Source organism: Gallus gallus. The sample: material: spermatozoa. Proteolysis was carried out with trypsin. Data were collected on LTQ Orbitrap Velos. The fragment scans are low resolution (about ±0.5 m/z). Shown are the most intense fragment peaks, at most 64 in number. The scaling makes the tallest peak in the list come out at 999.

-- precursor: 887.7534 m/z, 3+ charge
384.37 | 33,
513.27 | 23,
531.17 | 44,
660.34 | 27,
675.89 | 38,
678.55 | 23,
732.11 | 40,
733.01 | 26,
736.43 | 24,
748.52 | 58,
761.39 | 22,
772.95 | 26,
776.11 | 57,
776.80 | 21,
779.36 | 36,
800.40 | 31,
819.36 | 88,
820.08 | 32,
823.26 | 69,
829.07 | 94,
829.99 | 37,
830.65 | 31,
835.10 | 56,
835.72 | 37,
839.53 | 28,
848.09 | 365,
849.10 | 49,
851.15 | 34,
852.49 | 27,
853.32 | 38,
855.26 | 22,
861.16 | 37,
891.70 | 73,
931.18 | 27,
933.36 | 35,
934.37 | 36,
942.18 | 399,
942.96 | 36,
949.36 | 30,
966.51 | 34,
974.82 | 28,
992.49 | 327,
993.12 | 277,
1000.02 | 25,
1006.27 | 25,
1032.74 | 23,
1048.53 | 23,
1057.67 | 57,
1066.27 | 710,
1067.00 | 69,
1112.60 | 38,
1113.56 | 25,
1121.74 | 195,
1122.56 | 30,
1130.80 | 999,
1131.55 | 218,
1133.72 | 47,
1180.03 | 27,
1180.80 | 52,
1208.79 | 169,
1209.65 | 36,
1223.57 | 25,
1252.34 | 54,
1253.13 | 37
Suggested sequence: SASGVEFTTSGSSNTDTGKVNGSLETK - 0.99
Elemental formula: C108H177N31O47 | Theoretical neutral mass: 2660.2413 Da | Precursor error: -1.1 ppm | Intensity explained: 64% | Cleavages seen: 13 of 26 | Taxon: Gallus gallus | Precursor neutral mass: 2660.238 Da
Annotation: y7 748.52 | y10 +GKV 1032.74 | y11 +T 1133.72 | y15(2+) 776.11 | y16(2+) +S 819.36 | y17(2+) +G 848.09 | y18(2+) +S 891.70 | y19(2+) +T 942.18 | y20(2+) +T 992.49 | y21(2+) +F 1066.27 | y22(2+) +E 1130.80 | y24(2+) +GV 1208.79 | y25(2+) +S 1252.34 | b6 531.17 | b8 +FT 779.36 | y22-H2O(2+) 1121.74 | b7-H2O 660.34 | b8-H2O 761.39